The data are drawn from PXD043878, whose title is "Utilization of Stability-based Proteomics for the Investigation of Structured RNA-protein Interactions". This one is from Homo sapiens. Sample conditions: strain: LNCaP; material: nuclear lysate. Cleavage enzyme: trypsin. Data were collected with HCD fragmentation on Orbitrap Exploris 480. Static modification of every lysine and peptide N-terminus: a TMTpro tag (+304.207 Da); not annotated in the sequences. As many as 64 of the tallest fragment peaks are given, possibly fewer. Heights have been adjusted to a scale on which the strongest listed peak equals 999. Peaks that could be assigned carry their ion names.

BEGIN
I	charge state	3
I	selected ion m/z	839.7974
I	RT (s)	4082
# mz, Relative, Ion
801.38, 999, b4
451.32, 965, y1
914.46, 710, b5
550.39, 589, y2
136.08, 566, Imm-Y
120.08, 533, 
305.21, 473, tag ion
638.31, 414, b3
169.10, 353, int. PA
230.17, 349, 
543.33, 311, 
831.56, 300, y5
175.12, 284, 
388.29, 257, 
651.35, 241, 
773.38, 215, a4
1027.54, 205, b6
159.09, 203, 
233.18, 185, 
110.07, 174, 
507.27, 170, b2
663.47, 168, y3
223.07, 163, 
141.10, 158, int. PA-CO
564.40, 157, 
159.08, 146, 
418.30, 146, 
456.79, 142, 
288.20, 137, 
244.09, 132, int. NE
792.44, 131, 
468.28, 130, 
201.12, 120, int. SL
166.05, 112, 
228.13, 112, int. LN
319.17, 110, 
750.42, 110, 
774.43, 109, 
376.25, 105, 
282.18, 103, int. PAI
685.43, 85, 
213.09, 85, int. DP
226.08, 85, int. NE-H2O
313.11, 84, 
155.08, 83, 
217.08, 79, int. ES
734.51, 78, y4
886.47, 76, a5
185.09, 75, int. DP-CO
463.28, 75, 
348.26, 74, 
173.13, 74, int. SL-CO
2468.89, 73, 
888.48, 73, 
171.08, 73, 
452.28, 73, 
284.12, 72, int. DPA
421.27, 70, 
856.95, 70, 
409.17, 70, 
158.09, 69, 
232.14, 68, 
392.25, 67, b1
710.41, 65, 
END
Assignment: SDMYILNESLTDPAIVK 99%
Formula: C100[13C]14H187N21[15N]4O35S
Precursor mass error: +0.4 ppm
Cleavages seen: 11 of 16
Species: Homo sapiens